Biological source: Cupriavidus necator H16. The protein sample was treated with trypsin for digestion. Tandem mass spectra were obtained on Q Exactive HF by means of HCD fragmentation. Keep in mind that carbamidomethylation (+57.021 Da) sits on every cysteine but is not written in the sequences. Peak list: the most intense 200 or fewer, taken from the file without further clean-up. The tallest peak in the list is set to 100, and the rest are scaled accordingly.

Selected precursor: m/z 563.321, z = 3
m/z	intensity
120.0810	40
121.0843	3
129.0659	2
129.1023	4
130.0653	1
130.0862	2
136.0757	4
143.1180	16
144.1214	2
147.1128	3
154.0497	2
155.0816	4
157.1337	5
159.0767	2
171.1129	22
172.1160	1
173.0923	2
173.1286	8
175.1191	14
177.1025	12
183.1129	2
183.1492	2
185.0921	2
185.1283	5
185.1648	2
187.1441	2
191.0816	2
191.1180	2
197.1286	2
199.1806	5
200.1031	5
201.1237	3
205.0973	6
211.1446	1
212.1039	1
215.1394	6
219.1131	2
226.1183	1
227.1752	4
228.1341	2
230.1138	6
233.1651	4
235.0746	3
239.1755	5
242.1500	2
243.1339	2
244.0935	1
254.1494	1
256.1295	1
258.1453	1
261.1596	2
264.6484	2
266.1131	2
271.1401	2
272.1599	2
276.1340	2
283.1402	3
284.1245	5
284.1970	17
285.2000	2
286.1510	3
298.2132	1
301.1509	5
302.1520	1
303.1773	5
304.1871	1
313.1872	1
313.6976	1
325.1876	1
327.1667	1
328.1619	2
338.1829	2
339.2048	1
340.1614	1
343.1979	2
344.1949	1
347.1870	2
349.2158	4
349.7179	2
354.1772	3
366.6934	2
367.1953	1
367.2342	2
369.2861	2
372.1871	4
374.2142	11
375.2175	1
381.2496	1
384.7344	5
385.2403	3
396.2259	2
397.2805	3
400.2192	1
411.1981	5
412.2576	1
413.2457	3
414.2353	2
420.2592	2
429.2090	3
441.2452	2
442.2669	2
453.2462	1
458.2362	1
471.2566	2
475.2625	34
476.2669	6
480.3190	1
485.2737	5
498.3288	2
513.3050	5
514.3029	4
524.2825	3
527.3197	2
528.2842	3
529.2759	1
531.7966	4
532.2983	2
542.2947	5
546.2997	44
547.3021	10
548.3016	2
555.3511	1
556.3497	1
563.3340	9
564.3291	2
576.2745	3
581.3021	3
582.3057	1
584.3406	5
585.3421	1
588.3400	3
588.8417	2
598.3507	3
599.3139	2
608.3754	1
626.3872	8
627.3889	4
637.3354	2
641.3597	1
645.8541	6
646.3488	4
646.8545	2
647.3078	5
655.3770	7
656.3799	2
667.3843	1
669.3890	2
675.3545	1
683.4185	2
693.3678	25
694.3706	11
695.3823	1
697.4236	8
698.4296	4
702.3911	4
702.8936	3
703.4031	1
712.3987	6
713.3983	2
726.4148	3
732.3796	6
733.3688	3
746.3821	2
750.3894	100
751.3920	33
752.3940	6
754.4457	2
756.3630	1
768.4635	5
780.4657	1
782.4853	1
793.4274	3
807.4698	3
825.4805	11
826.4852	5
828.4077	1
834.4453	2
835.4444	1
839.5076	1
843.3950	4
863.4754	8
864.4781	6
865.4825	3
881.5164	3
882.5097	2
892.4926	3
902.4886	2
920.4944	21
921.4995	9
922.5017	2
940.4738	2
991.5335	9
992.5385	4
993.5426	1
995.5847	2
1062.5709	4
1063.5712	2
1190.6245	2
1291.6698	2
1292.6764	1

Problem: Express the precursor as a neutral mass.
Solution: (m/z − 1.00728) × 3 = 1686.941 Da.

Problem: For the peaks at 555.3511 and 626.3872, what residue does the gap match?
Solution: Peak-to-peak difference 71.0361; matches alanine (A), residue mass 71.0371.

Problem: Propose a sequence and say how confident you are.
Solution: VAIITGAAAGIGFATAQR, 99%

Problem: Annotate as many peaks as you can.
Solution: y7 = 750.39, y5 = 546.30, imm(F) = 120.08, y4 = 475.26, y7 13C = 751.39, y6 = 693.37, b2 = 171.11, y9 = 920.49, b3 = 284.20, a2 = 143.12, y1 = 175.12, internal GF-CO = 177.10, y3 = 374.21, y6 13C = 694.37, b10 = 825.48, y5 13C = 547.30, y9 13C = 921.50, y10 = 991.53, b8 = 697.42, y8 = 863.48, b7 = 626.39, y7 13C2 = 752.39, y7-H2O = 732.38, y8 13C = 864.48, internal GF = 205.10, internal IT = 215.14, internal TGA = 230.11, y4 13C = 476.27, internal AI = 185.13, b10 13C = 826.49, y2 = 303.18, internal AI-CO = 157.13, b9 = 768.46, internal AQ = 200.10, internal II-CO = 199.18, internal TAQ = 301.15, y10 13C = 992.54, b8 13C = 698.43, y11 = 1062.57, internal AT-H2O = 155.08, internal II = 227.18, internal ATAQ = 372.19, b7 13C = 627.39, y5-H2O = 528.28, b4 = 397.28, internal TAQ-H2O = 283.14, imm(F) 13C = 121.08, y2-NH3 = 286.15, y7-NH3 = 733.37, y8 13C2 = 865.48, b10-H2O = 807.47, y6-H2O^2 = 338.18, internal GIG = 228.13, internal FA-CO = 191.12, b12 = 995.58, internal TG = 159.08, internal GFA = 276.13, a4 = 369.29, internal GA = 129.07, b5 = 498.33, y6^2 = 347.19, internal IT-H2O = 197.13, internal AT = 173.09, internal IT-CO = 187.14, y9-H2O = 902.49, internal FA = 219.11, y14-H2O^2 = 637.34, internal AGI = 242.15, y14 = 1291.67, b3 13C = 285.20, internal ITG = 272.16, internal GAAA = 271.14, y9 13C2 = 922.50, y5 13C2 = 548.30, y13 = 1190.62, a2 13C = 144.12, y7-H2O^2 = 366.69, internal ITGA = 343.20, y5-H2O^2 = 264.65, y11 13C = 1063.57, internal AII = 298.21, y7-H2O^2 13C = 367.20, b2 13C = 172.12, b6 = 555.35, internal ITG-H2O = 254.15, y5-NH3 = 529.28, b7-H2O = 608.38, y6-H2O = 675.35, y4-NH3 = 458.24, y14 13C = 1292.68, y10 13C2 = 993.54, internal AAGI = 313.19, internal TAQ 13C = 302.15, b5-H2O = 480.32, internal TGA-H2O = 212.10, y3 13C = 375.22

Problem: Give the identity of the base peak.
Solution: It is y7 at m/z 750.3894: the last 7 residues (GFATAQR), charge 1+.

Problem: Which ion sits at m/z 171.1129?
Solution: Peak at m/z 171.1129, assigned b2: the first 2 residues (VA), charge 1+.

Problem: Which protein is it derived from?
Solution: Glucose 1-dehydrogenase (H16_A3164, Q0K6Y2), residues 7 to 24.

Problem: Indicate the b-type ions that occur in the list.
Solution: b2, b3, b4, b5, b6, b7, b8, b9, b10 and b12.